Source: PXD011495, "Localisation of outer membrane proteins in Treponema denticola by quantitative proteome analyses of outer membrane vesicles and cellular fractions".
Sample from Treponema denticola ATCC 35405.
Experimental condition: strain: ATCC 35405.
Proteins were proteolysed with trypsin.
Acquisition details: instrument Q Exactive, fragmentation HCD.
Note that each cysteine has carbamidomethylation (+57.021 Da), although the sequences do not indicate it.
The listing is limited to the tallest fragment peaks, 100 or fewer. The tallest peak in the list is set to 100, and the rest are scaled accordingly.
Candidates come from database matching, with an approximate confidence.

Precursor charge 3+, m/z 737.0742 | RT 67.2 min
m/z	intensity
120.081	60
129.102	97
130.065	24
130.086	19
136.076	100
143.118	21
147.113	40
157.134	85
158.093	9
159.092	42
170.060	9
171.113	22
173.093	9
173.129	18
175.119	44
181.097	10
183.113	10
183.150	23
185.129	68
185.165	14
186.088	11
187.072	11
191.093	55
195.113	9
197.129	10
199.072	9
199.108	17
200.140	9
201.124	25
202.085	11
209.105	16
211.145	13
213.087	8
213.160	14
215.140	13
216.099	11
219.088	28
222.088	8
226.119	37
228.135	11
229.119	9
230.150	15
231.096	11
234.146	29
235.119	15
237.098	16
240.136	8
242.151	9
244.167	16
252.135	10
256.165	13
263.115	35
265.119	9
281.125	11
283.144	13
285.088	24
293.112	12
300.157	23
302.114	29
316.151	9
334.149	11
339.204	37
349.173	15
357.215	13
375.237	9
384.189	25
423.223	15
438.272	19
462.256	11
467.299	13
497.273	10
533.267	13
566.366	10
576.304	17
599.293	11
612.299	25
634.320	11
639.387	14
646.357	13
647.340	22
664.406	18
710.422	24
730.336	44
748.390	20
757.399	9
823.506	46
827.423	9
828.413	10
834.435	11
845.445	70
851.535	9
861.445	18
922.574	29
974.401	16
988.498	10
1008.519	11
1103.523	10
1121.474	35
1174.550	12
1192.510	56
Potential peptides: {"ALATKPQIVLADE(me)PTANLDSK": "90%"}
Mods: methylation on E13 | Formula: C97H165N25O33 | Mass error: +0.3 ppm | Explained intensity: 39% | Bond coverage: 16 of 20 | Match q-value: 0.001 | Protein match: ABC transporter, ATP-binding protein (TDE_1852, Q73LL0) | Taxon: Treponema denticola | Observed mass: 2208.201 Da | Residues whose order the peaks leave open: A1-L2, K5-Q7, L10-A11
Matched peaks:
129.10	y1-H2O+
130.09	y1-NH3+
147.11	y1+
157.13	a2+
185.13	b2+
234.15	y2+
256.17	b3+
300.16	internal-LAD
316.15	internal-LDS
339.20	b4-H2O+
349.17	y3+
357.22	b4+
384.19	internal-PTAN
423.22	y8++
438.27	internal-PQIV
462.26	y4+
467.30	b5-H2O+
497.27	internal-PTANL
576.30	y5+
612.30	internal-PTANLD
647.34	y6+
710.42	b7+
748.39	y7+
823.51	b8+
827.42	y8-H2O+
828.41	y8-NH3+
845.45	y8+
922.57	b9+
988.50	y9+
1103.52	y10+